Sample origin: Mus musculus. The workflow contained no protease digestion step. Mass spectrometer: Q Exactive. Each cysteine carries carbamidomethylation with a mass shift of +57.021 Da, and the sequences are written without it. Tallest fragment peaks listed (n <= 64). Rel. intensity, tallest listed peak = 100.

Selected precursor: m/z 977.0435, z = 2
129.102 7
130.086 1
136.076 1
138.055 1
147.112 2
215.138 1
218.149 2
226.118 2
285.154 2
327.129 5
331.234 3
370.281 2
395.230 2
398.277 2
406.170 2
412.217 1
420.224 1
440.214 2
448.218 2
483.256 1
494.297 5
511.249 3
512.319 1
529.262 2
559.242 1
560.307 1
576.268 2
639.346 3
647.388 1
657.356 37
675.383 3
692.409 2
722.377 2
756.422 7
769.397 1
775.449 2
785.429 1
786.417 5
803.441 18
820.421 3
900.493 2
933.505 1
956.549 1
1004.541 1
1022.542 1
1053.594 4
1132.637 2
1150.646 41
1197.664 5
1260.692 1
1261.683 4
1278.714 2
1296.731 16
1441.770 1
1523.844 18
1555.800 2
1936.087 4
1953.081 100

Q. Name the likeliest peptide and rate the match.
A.
- KVGINYQPPTVVPGGDLAK (confidence 99%)

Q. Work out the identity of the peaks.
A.
129.102: y1-H2O
130.086: y1-NH3
136.076: Y immonium
147.112: y1
218.149: y2
226.118: int QP
285.154: int GIN
327.129: int PGGD
331.234: y3
370.281: a4
395.230: int PPTV
398.277: b4
406.170: int NYQ
440.214: int PGGDL
448.218: int GINY
494.297: int PPTVV
511.249: int PGGDLA
512.319: b5
560.307: y6
639.346: y7-H2O
647.388: a6
657.356: y7
675.383: b6
756.422: y8
769.397: y15-H2O^2
775.449: a7
785.429: b7-H2O
786.417: b7-NH3
803.441: b7
900.493: b8
956.549: y10
1053.594: y11
1132.637: y12-H2O
1150.646: y12
1197.664: b11
1260.692: y13-H2O
1261.683: y13-NH3
1278.714: y13
1296.731: b12
1441.770: y14
1555.800: y15
1953.081: p

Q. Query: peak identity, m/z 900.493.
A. m/z: 900.493 | Ion: b8 | Description: the first 8 residues (KVGINYQP), charge 1+

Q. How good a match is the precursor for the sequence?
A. Calculated m/z 977.0438 implies an error of -0.3 ppm.

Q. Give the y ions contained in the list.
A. y1, y2, y3, y6, y7, y8, y10, y11, y12, y13, y14 and y15.

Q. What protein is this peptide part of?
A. Tubulin alpha-1A chain (Tuba1a, P68369), residues 352 to 370 (other genes whose proteins hold it: 6).